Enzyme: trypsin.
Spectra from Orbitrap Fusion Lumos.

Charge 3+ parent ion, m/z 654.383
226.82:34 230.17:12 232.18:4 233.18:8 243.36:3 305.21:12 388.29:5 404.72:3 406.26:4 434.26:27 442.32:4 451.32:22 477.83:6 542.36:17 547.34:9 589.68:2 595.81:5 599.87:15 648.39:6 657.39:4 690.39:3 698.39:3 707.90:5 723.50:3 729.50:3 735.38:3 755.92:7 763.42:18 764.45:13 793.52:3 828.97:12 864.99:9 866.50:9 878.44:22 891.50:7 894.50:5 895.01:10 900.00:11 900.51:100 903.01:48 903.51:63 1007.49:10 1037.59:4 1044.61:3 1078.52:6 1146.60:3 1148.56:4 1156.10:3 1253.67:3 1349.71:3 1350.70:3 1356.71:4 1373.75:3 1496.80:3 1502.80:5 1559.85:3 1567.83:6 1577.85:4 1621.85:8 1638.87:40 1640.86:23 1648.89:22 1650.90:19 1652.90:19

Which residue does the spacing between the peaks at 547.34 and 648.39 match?
gap=101.05; residue=threonine (T); residue mass=101.05

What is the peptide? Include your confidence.
(+304.21)-ELTDDEAK(+304.21)K(+304.21) - 0.99

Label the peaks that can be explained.
305.21 tag ion; 406.26 a1; 434.26 b1; 442.32 y2²⁺; 451.32 y1; 477.83 y3²⁺; 542.36 y4²⁺; 547.34 b2; 599.87 y5²⁺; 648.39 b3; 657.39 y6²⁺; 707.90 y7²⁺; 755.92 b8²⁺; 763.42 b4; 764.45 y8²⁺; 878.44 b5; 1007.49 b6; 1078.52 b7

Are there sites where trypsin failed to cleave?
1, located after K8.